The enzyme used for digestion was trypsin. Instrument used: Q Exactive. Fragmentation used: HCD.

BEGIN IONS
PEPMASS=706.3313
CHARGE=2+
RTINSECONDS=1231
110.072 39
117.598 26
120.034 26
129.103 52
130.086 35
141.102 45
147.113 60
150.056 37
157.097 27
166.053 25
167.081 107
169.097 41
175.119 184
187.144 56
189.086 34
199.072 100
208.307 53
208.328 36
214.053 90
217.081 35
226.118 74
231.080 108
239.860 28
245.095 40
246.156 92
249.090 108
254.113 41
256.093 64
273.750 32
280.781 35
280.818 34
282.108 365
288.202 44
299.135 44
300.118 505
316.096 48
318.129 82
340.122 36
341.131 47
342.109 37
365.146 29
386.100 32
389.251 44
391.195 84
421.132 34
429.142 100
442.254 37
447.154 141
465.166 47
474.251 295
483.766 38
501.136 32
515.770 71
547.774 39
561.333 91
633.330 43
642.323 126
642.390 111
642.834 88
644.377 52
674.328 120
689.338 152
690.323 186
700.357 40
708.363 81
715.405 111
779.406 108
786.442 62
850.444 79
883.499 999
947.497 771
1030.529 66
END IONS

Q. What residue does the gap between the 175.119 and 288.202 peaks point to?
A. The spacing of 113.083 matches leucine or isoleucine (L/I), whose residue mass is 113.084.

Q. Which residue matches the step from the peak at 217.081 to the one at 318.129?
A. The observed gap, 101.048, agrees with the residue mass of threonine (T), 101.048.

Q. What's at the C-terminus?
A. The residue is arginine (R).

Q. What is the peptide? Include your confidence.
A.
  DTTM[Oxidation]PAAM[Oxidation]ATTLR | 99%

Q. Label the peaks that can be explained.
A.
- y1, 175.119
- y2, 288.202
- y3, 389.251
- y5, 561.333
- y6, 708.363
- y7, 779.406
- y8, 850.444
- y9, 947.497
- y9²⁺, 474.251
- y10²⁺, 547.774
- b2, 217.081
- b3, 318.129
- b4, 465.166
- y7-CH4SO, 715.405
- y8-CH4SO, 786.442
- y9-CH4SO, 883.499
- y9-CH4SO²⁺, 442.254
- y10-CH4SO, 1030.529
- y10-CH4SO²⁺, 515.770
- b2-H2O, 199.072
- b3-H2O, 300.118
- b4-H2O, 447.154
- a2, 189.086
- prec-CH4SO²⁺, 674.328

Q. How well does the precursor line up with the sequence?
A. The theoretical m/z is 706.3314, which gives an error of -0.2 ppm.

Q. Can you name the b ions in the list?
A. b2, b3 and b4.